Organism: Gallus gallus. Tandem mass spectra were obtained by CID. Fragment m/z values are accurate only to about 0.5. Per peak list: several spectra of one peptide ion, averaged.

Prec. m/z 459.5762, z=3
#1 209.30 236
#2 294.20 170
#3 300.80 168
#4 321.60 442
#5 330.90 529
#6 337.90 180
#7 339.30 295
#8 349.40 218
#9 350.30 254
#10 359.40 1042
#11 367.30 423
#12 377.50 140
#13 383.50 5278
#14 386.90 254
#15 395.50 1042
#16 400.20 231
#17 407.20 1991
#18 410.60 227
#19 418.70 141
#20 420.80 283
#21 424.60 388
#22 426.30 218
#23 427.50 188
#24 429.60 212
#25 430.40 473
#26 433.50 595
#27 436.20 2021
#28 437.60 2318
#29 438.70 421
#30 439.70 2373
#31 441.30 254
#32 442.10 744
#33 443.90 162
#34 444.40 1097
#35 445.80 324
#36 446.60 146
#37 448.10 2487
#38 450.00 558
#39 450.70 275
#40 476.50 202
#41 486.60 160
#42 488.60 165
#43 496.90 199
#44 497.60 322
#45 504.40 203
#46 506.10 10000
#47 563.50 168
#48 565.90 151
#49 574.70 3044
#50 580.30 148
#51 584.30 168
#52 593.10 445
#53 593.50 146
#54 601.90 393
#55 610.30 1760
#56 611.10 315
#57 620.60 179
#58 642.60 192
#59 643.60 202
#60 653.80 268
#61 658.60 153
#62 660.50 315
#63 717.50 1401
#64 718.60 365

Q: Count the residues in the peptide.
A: 13 residues long.

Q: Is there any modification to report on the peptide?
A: None.

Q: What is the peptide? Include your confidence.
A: ASAHHRPGSSLTR, firm

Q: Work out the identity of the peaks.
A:
717.50: y7
359.40: y7++
437.60: y8++
506.10: y9++
574.70: y10++
383.50: y10+++
610.30: y11++
407.20: y11+++
436.20: y12+++
367.30: b4
718.60: y7 13C

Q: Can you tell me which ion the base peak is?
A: The ion observed at m/z 506.10 is y9++. It represents the last 9 residues (HRPGSSLTR), charge 2+.

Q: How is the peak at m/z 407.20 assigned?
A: m/z 407.20 represents y11+++, namely the last 11 residues (AHHRPGSSLTR), charge 3+.

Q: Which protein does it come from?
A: Vitellogenin-1 (VTG1, P87498), residues 1417 to 1429.